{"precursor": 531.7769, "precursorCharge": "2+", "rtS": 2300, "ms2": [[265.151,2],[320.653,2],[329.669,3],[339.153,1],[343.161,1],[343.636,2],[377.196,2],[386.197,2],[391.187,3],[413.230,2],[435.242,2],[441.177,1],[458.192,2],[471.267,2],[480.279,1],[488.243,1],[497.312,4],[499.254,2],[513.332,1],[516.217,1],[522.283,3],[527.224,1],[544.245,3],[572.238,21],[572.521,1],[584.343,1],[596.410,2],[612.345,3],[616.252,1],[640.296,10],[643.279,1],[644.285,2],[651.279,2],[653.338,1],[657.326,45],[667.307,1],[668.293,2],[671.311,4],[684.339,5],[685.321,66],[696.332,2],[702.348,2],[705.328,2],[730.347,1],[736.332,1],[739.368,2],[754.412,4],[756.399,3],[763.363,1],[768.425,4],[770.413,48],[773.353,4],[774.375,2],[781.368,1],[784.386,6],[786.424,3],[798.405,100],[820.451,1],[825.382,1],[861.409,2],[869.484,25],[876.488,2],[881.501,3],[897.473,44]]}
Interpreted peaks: 265.151 is y2+ | 876.488 is y7+ | 458.192 is b4+ | 572.238 is b5+ | 685.321 is b6+ | 343.161 is b6++ | 798.405 is b7+ | 897.473 is b8+ | 667.307 is b6-H2O+ | 668.293 is b6-NH3+ | 544.245 is a5+ | 657.326 is a6+ | 770.413 is a7+ | 869.484 is a8+ | 497.312 is internal RNIL | 499.254 is internal DRNI
Candidate: GEDRNILVF, 0.99
Theoretical neutral mass: 1061.5506 Da
Share of listed intensity explained: 77%
Protein match: Low-density lipoprotein receptor-related protein 2 (LRP2, P98164)
Location: 4217-4225
Species: Homo sapiens

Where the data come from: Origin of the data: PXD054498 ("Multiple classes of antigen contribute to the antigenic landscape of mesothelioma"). Sample source (organism): Homo sapiens. Sample details: material: pleural effusion cells; clinical group: epithelioid malignant pleural mesothelioma; extract: HLA class I peptides (W6/32 immunoprecipitation). Sample preparation did not include digestion with a protease. The experiment used Bruker Daltonics timsTOF series as its mass spectrometer.